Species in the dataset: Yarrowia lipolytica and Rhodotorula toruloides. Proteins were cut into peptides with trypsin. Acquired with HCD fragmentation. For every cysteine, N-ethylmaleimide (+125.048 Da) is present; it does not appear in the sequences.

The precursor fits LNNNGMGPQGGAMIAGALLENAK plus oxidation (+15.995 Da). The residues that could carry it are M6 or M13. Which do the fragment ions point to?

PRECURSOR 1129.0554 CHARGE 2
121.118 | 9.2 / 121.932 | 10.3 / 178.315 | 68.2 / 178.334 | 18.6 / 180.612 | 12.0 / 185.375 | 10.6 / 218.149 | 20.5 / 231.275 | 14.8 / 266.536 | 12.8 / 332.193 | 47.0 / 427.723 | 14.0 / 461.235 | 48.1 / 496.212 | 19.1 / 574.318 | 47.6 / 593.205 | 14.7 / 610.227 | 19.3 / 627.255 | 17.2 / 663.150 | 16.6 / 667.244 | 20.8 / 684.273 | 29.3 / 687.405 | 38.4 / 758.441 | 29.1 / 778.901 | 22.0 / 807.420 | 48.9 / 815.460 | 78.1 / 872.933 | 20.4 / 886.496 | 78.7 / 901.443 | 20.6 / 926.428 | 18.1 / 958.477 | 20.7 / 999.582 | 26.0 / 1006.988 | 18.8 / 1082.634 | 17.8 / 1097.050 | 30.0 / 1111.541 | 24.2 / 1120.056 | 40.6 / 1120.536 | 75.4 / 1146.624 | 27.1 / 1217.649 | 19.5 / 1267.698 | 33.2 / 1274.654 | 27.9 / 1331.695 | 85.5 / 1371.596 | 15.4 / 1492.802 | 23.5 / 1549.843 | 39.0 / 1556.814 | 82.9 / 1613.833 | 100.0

The modification is placed on M13, which gives LNNNGMGPQGGAM[+15.9949]IAGALLENAK. y14 at 1331.695, y16 at 1556.814 and y17 at 1613.833 can be explained by M13 but not by M6.

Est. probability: 99%
Interpreted peaks:
218.149: y2
332.193: y3
461.235: y4
574.318: y5
687.405: y6
758.441: y7
815.460: y8
886.496: y9
999.582: y10
1146.624: y11
1217.649: y12
1274.654: y13
1331.695: y14
1556.814: y16
778.901: y16^2
1613.833: y17
807.420: y17^2
872.933: y18^2
901.443: y19^2
958.477: y20^2
926.428: b9
1371.596: b14
1267.698: y14-CH4SO
1492.802: y16-CH4SO
1006.988: y21-NH3^2
496.212: b5-NH3
627.255: b6-NH3
684.273: b7-NH3
1097.050: precursor-CH4SO^2
1120.056: precursor-H2O^2
1120.536: precursor-NH3^2